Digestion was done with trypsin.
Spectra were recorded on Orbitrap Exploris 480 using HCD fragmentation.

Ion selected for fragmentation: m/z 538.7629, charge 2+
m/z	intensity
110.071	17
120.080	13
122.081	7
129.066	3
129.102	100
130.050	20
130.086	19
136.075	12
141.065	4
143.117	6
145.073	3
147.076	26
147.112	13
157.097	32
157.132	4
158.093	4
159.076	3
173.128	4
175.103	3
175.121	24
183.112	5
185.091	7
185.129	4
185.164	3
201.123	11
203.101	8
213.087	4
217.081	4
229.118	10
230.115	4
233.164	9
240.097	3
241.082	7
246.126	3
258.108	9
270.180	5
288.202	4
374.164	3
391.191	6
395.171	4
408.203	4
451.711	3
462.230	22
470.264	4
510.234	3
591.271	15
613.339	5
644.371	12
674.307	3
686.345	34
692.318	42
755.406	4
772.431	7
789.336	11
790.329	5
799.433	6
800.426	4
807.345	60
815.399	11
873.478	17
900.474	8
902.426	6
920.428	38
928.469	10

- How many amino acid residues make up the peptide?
  Residues: 10.

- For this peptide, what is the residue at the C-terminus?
  Arginine, i.e. R.

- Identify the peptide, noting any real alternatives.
  GVLDTEASER, probability 99%

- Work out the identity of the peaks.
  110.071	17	?
120.080	13	?
122.081	7	?
129.066	3	?
129.102	100	a2
130.050	20	?
130.086	19	?
136.075	12	?
141.065	4	int. AS-H2O
143.117	6	?
145.073	3	?
147.076	26	?
147.112	13	?
157.097	32	b2
157.132	4	?
158.093	4	y1-NH3
159.076	3	int. AS
173.128	4	?
175.103	3	?
175.121	24	?
183.112	5	?
185.091	7	?
185.129	4	?
185.164	3	?
201.123	11	int. LD-CO
203.101	8	?
213.087	4	?
217.081	4	int. DT
229.118	10	int. LD
230.115	4	?
233.164	9	?
240.097	3	?
241.082	7	?
246.126	3	?
258.108	9	?
270.180	5	b3
288.202	4	?
374.164	3	y3-NH3
391.191	6	y3
395.171	4	y7-H2O 2+
408.203	4	?
451.711	3	y8-H2O 2+
462.230	22	y4
470.264	4	?
510.234	3	?
591.271	15	y5
613.339	5	?
644.371	12	?
674.307	3	y6-H2O
686.345	34	?
692.318	42	y6
755.406	4	?
772.431	7	?
789.336	11	y7-H2O
790.329	5	?
799.433	6	?
800.426	4	?
807.345	60	y7
815.399	11	?
873.478	17	?
900.474	8	?
902.426	6	?
920.428	38	y8
928.469	10	?